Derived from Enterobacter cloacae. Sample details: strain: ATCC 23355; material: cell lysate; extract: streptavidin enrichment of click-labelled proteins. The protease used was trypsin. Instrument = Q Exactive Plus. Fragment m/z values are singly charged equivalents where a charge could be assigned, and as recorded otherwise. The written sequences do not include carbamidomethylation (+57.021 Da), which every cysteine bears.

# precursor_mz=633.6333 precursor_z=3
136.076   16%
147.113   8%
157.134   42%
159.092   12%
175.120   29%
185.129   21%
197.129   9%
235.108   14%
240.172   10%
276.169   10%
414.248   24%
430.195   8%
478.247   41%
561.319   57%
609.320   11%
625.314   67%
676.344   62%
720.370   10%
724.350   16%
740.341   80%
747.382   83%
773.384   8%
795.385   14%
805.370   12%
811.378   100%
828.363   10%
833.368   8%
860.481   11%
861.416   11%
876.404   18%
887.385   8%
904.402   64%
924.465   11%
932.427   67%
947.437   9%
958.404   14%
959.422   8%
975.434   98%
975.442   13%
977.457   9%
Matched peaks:
y1+ 175.120
y4+ 478.247
y5+ 625.314
y6+ 740.341
y7+ 811.378
y8+ 924.465
b6+ 833.368
b7+ 904.402
b8+ 975.434
y4-CH4SO+ 414.248
y5-CH4SO+ 561.319
y6-CH4SO+ 676.344
y7-CH4SO+ 747.382
y13-H2O++ 724.350
b8-NH3+ 958.404
a6+ 805.370
a7+ 876.404
a8+ 947.437
AI-CO internal 157.134
AI internal 185.129
b8-NH3+ isotope 959.422
Putative IDs:
1) FK[Carbamyl]DHDFAAIADFGM[Oxidation]VR, probability 90%
Modified residues: carbamylation on K2 and oxidation on M14; Elemental formula: C85H123N23O25S; Explained intensity: 77%; Cleavages seen: 8 of 15; Precursor neutral mass: 1897.878 Da